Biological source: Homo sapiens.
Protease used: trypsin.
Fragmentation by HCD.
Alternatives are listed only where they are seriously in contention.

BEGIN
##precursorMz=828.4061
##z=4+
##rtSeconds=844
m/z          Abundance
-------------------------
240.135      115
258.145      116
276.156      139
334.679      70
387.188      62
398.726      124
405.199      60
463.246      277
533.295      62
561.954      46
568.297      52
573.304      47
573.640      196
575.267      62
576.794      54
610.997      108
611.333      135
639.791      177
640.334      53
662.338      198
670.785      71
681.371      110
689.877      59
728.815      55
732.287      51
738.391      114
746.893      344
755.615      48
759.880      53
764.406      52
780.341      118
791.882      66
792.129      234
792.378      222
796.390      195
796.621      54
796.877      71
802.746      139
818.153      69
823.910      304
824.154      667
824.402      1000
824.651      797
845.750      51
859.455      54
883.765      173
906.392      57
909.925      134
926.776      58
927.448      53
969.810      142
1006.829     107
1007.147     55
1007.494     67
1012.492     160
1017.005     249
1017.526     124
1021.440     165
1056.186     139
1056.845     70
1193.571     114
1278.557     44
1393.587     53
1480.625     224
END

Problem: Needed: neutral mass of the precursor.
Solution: (m/z − 1.00728) × 4 = 3309.595 Da.

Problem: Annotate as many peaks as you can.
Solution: {"y2 +EK": 276.156, "y3 +E": 405.199, "y4 +K": 533.295, "y5 +E": 662.338, "y7 +ED": 906.392, "y8 +D": 1021.440, "y9^2+ +K": 575.267, "y10 +E": 1278.557, "y10^2+": 639.791, "y11 +D": 1393.587, "y12 +S": 1480.625, "y15^2+ +PQI": 909.925, "y20^2+": 1193.571, "b5^2+": 334.679, "b6^2+ +K": 398.726, "b7^2+ +E": 463.246, "b10^2+ +PEK": 640.334, "b11^2+ +V": 689.877, "b12^2+ +N": 746.893, "b14^2+ +PQ": 859.455, "b14^3+": 573.304, "b15^3+ +I": 610.997, "b22^3+": 883.765, "b23^3+ +E": 926.776, "b25^3+ +KE": 1012.492, "y2-H2O": 258.145, "y3-H2O": 387.188, "b11-NH3^2+": 681.371, "b12-NH3^2+": 738.391, "p-H2O^4+": 823.910, "p-NH3^4+": 824.154, "b15^3+ isotope": 611.333, "p-NH3^4+ isotope": 824.402, "p-NH3^4+ 2nd isotope": 824.651}

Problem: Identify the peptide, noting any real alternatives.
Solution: RRPEEKEPEKVNPQISDEKDEDEKEEK (0.99)

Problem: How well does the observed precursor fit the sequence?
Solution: Calc. m/z 828.4063, error -0.2 ppm.